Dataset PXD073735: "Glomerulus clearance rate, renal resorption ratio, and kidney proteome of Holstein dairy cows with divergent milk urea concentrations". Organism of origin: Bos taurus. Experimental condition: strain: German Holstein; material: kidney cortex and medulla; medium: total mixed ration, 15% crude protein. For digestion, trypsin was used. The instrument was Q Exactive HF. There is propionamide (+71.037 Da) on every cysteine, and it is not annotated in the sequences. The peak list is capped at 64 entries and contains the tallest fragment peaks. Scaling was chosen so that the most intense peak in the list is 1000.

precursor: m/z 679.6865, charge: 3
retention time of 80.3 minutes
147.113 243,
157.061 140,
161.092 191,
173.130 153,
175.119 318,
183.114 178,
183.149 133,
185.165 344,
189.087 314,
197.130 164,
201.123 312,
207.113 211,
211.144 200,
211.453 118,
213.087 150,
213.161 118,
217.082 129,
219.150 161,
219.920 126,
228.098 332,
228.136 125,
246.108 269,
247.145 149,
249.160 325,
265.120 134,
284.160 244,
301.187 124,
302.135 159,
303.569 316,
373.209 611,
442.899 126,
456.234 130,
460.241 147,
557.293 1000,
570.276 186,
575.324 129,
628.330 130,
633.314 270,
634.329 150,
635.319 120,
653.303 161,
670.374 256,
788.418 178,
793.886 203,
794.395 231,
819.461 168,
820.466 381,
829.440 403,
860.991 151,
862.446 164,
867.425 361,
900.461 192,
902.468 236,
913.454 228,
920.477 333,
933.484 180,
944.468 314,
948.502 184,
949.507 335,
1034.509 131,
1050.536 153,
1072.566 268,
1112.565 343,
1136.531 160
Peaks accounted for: 147.113 y1, 373.209 y3, 460.241 y4, 557.293 y5, 670.374 y6, 920.477 y8, 1136.531 y10, 788.418 b7, 902.468 y8-H2O, 249.160 a2, 302.135 internal TEA
Proposed sequence: LYTEAPLLSESYLPSPEK
Estimated confidence: very likely, 90%
Modifications: none; Chemical formula: C94H145N19O31; Mass error: +1.1 ppm; Share of listed intensity explained: 25%; Backbone bonds with an ion: 8 of 17; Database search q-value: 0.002; Source protein: Phosphoinositide phospholipase C (PLCL1, A0A3Q1MTC3); Location: 504-521; Taxon: Bos taurus; Measured neutral mass: 2036.038 Da; Residues whose order the peaks leave open: L1-L7, S9-E10, S11-Y12, P16-E17